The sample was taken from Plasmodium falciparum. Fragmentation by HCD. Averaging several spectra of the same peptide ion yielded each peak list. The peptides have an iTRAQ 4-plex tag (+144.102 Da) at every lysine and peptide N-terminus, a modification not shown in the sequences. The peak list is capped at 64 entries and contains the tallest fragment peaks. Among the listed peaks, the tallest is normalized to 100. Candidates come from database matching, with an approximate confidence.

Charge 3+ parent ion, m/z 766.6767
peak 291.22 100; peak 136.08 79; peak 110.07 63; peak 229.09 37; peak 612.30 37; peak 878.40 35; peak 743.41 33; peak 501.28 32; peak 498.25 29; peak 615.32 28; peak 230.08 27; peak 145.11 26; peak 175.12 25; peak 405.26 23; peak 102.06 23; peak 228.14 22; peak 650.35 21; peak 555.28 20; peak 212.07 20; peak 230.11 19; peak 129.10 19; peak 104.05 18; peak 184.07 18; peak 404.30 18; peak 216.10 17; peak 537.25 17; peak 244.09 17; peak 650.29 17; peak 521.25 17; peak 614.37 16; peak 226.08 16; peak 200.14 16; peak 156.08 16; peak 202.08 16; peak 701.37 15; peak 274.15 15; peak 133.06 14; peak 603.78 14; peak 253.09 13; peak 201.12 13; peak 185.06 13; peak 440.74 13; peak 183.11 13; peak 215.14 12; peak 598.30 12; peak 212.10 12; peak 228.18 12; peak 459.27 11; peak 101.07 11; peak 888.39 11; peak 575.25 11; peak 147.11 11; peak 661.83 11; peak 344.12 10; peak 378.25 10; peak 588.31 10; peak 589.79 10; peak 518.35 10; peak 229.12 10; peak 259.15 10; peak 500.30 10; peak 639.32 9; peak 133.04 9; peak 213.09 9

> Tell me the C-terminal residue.
R = arginine.

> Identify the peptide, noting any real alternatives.
ELNLEHDNNVLDEYNS[+79.9663]R
Chance of being right: 0.99

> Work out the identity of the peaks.
| m/z | ion |
|---|---|
| 102.06 | immonium E |
| 110.07 | immonium H |
| 136.08 | immonium Y |
| 145.11 | intact tag |
| 175.12 | y1 |
| 274.15 | b1 |
| 344.12 | internal-DNN |
| 440.74 | b6++ |
| 498.25 | b7++ |
| 501.28 | b3 |
| 521.25 | y4-H3PO4 |
| 555.28 | b8++ |
| 603.78 | b9-NH3++ |
| 612.30 | b9++ |
| 614.37 | b4 |
| 650.29 | y5-H3PO4 |
| 661.83 | b10++ |
| 743.41 | b5 |
| 878.40 | y7-H3PO4 |